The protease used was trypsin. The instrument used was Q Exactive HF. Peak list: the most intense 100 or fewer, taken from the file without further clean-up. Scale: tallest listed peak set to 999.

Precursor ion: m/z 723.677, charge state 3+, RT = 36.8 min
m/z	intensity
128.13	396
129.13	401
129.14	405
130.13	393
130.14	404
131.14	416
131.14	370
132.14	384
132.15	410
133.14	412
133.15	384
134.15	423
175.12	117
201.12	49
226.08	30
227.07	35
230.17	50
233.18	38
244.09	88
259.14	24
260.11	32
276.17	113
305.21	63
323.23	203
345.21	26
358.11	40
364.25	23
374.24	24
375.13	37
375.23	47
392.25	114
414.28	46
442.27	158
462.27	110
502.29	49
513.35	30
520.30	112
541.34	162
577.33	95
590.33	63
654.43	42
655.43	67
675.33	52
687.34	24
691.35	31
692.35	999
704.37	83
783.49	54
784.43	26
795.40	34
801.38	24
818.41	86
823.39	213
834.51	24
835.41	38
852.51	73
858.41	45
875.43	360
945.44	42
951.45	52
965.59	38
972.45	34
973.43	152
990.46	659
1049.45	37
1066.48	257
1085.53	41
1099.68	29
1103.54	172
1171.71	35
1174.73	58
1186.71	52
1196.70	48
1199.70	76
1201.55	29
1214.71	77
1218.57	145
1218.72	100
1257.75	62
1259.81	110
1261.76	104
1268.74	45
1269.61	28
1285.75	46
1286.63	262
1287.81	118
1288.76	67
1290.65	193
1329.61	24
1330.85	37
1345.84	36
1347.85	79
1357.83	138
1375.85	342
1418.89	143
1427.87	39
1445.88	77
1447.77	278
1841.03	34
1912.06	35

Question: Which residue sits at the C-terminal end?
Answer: R, that is, arginine.

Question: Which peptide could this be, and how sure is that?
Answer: (tmtpro)-SQGDMQDLN(deam)GNNQSVTR - 99%

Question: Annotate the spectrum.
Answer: 128.13 reporter ion | 129.13 reporter ion | 129.14 reporter ion | 130.13 reporter ion | 130.14 reporter ion | 131.14 reporter ion | 131.14 reporter ion | 132.14 reporter ion | 132.15 reporter ion | 133.14 reporter ion | 133.15 reporter ion | 134.15 reporter ion | 175.12 y(1) | 201.12 internal VT | 244.09 internal QD | 259.14 y(2)-NH3 | 260.11 internal MQ | 276.17 y(2) | 305.21 cleaved tag | 364.25 a(1) | 375.13 internal DMQ | 375.23 y(3) | 392.25 b(1) | 462.27 y(4) | 502.29 b(2)-H2O | 520.30 b(2) | 577.33 b(3) | 590.33 y(5) | 675.33 b(4)-NH3 | 687.34 y(6)-NH3 | 692.35 b(4) | 704.37 y(6) | 795.40 a(5) | 801.38 y(7)-NH3 | 818.41 y(7) | 823.39 b(5) | 858.41 y(8)-NH3 | 875.43 y(8) | 951.45 b(6) | 972.45 y(9)-H2O | 973.43 y(9)-NH3 | 990.46 y(9) | 1049.45 b(7)-NH3 | 1066.48 b(7) | 1085.53 y(10)-H2O | 1103.54 y(10) | 1201.55 y(11)-NH3 | 1218.57 y(11) | 1329.61 y(12)-NH3

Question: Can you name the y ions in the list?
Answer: y1, y2, y3, y4, y5, y6, y7, y8, y9, y10 and y11.

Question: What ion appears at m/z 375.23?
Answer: The annotation at m/z 375.23 is y(3), which stands for the last 3 residues (VTR), charge 1+.